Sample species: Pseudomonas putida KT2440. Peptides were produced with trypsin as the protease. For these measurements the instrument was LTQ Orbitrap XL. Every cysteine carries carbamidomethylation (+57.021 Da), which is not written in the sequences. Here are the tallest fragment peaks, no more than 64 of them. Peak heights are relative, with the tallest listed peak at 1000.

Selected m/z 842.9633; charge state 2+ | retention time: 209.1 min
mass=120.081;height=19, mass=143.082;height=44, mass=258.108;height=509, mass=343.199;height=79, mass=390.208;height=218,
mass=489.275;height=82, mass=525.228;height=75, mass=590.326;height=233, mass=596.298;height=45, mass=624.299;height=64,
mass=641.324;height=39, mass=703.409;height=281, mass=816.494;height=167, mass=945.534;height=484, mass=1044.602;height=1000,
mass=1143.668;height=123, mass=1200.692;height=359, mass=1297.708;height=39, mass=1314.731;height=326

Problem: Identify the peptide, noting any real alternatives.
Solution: AADLNGVVEILTVTNR
Posterior probability: 99%

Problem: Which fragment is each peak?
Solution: 143.08 -> b2, 258.11 -> b3, 390.21 -> y3, 489.28 -> y4, 525.23 -> b6-NH3, 590.33 -> y5, 624.30 -> b7-NH3, 641.32 -> b7, 703.41 -> y6, 816.49 -> y7, 945.53 -> y8, 1044.60 -> y9, 1143.67 -> y10, 1200.69 -> y11, 1297.71 -> y12-NH3, 1314.73 -> y12

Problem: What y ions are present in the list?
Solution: y3, y4, y5, y6, y7, y8, y9, y10, y11 and y12.

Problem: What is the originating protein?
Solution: Alginate biosynthesis protein AlgA (PP_1776, Q88M00), residues 45 to 60.